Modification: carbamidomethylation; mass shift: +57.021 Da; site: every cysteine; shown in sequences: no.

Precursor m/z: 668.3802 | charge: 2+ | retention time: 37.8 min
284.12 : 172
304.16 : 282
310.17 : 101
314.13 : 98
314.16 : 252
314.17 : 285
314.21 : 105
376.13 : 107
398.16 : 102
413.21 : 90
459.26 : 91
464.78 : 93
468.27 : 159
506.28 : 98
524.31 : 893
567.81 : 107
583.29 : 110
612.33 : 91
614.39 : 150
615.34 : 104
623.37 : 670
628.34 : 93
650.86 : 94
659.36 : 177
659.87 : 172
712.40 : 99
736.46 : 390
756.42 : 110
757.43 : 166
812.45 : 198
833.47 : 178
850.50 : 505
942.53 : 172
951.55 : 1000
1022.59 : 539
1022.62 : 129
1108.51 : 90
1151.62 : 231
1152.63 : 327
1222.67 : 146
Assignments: {"y(2) +YK": 310.17, "y(4) +TL": 524.31, "y(5) +V": 623.37, "y(6) +L": 736.46, "y(7) +N": 850.50, "y(8) +T": 951.55, "y(9) +A": 1022.59, "y(10) +Q[Deamidated]": 1151.62, "y(11) +A": 1222.67, "b(3) +LAQ[Deamidated]": 314.17, "b(8)": 812.45, "y(7)-NH3": 833.47, "y(10)-NH3^2": 567.81, "y(10) 13C": 1152.63}
Top candidate: LAQ[Deamidated]ATNLVTLYK (0.99)
Modifications: deamidation on Q3; Chemical formula: C61H102N14O19; Monoisotopic mass: 1334.7446 Da; Precursor mass error: +1.0 ppm; Matched intensity: 62%; Bond coverage: 9 of 11; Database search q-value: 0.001; Neutral mass: 1334.746 Da; Residues whose order the peaks leave open: T9-L10, Y11-K12

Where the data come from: Sample organism: Caulobacter vibrioides NA1000. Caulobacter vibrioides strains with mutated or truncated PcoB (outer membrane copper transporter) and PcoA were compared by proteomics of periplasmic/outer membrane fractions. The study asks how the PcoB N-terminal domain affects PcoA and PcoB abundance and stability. Proteins were proteolysed with trypsin. The instrument was timsTOF Pro.